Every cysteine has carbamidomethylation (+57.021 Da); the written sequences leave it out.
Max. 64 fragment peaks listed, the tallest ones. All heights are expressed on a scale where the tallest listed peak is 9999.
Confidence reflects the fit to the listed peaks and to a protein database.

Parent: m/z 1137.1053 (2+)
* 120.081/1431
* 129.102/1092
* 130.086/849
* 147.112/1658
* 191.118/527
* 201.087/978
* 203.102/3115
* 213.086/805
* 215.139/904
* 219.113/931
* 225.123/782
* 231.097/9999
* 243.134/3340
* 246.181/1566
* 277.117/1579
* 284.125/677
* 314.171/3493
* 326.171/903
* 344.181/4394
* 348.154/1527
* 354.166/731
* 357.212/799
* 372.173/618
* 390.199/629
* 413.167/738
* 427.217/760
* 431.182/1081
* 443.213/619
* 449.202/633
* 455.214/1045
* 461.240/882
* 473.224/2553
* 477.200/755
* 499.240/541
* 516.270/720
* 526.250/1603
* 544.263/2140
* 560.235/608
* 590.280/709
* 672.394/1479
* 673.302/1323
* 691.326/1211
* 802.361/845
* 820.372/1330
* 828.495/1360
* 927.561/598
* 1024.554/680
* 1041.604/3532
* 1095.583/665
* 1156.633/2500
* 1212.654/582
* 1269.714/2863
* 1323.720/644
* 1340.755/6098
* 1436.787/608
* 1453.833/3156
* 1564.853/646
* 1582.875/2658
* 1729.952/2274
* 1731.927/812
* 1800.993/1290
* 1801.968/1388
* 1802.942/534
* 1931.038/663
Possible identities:
- TELEAFEIALDNVRPTVEVK (very strong, 99%)
PTMs: none
Molecular formula: C101H165N25O34
Theoretical neutral mass: 2272.1951 Da
Share of listed intensity explained: 88%
Cleavages seen: 15 of 19
Taxon: Proteus mirabilis
Neutral mass: 2272.196 Da
Order taken from the database: T1-E2, P15-E18
Fragment annotation: 120.08 -> Imm-F | 129.10 -> y1-H2O | 130.09 -> y1-NH3 | 147.11 -> y1 | 191.12 -> internal AF-CO | 201.09 -> internal EA | 203.10 -> a2 | 213.09 -> b2-H2O | 215.14 -> internal EL-CO | 219.11 -> internal AF | 225.12 -> internal EL-H2O | 231.10 -> b2 | 243.13 -> internal EL | 246.18 -> y2 | 277.12 -> internal FE | 314.17 -> internal LEA | 326.17 -> b3-H2O | 344.18 -> b3 | 348.15 -> internal EAF | 354.17 -> internal ELE-H2O | 357.21 -> y3-H2O | 372.17 -> internal ELE | 390.20 -> internal FEI | 427.22 -> internal PTVE | 443.21 -> internal ELEA | 455.21 -> b4-H2O | 461.24 -> internal LEAF | 473.22 -> b4 | 477.20 -> internal EAFE | 516.27 -> a5 | 526.25 -> b5-H2O | 544.26 -> b5 | 672.39 -> y6 | 691.33 -> b6 | 802.36 -> b7-H2O | 820.37 -> b7 | 828.50 -> y7 | 927.56 -> y8 | 1041.60 -> y9 | 1156.63 -> y10 | 1269.71 -> y11 | 1323.72 -> y12-NH3 | 1340.76 -> y12 | 1453.83 -> y13 | 1564.85 -> y14-H2O | 1582.88 -> y14 | 1729.95 -> y15 | 1800.99 -> y16

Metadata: The study covers Candida albicans and Proteus mirabilis HI4320. Conditions of this sample: strain: HI4320; medium: KBM cell culture medium; treatment: none (unconditioned medium); time: 5 h. Digestion of the proteins employed trypsin. MS instrument: Q Exactive HF.